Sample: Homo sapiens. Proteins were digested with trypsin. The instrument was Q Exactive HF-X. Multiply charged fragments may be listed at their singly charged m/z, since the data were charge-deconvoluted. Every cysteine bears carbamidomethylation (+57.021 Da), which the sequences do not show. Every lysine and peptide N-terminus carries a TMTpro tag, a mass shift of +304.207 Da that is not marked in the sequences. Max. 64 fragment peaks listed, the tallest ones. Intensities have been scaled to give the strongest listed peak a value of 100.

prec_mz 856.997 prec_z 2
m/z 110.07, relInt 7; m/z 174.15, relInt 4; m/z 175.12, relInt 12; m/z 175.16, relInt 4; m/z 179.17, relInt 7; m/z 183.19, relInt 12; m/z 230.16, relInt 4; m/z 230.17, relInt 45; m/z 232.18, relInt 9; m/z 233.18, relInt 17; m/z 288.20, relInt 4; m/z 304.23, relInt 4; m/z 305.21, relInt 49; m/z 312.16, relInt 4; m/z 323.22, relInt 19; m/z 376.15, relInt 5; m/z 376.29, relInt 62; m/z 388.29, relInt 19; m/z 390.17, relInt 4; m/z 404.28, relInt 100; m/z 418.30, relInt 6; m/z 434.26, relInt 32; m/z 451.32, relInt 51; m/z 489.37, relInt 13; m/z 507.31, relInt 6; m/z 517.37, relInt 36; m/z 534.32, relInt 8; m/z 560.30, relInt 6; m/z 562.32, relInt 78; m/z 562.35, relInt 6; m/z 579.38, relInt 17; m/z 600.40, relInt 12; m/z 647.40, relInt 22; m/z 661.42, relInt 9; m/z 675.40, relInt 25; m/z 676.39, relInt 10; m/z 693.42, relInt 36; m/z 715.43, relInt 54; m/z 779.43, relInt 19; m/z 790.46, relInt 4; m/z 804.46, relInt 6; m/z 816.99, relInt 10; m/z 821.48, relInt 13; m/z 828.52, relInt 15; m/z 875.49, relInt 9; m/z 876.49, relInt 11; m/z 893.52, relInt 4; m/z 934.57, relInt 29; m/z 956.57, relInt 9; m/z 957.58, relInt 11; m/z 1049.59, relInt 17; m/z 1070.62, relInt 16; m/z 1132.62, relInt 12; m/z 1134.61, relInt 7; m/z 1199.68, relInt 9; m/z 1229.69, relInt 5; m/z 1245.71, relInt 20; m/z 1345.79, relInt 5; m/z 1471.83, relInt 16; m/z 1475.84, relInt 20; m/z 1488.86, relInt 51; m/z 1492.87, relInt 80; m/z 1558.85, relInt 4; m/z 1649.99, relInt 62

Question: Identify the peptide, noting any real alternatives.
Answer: VLM(ox)DLQNQK (prob. 99%)

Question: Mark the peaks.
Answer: 305.21 tag ion; 376.15 LM(ox)D internal; 376.29 a1; 404.28 b1; 451.32 y1; 489.37 a2; 517.37 b2; 562.35 y2-NH3; 579.38 y2; 600.40 b3-CH4SO; 676.39 y3-NH3; 693.42 y3; 715.43 b4-CH4SO; 779.43 b4; 804.46 y4-NH3; 821.48 y4; 828.52 b5-CH4SO; 934.57 y5; 956.57 b6-CH4SO; 957.58 b6-CH4SO+i; 1049.59 y6; 1070.62 b7-CH4SO; 1132.62 y7-CH4SO; 1134.61 b7; 1245.71 y8-CH4SO

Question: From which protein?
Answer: Dystrophin (DMD, P11532), residues 448 to 456.

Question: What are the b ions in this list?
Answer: b1, b2, b4 and b7.

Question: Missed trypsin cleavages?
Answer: None present.

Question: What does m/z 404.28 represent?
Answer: Ion b1 is the peak at m/z 404.28: the first residue (V), charge 1+.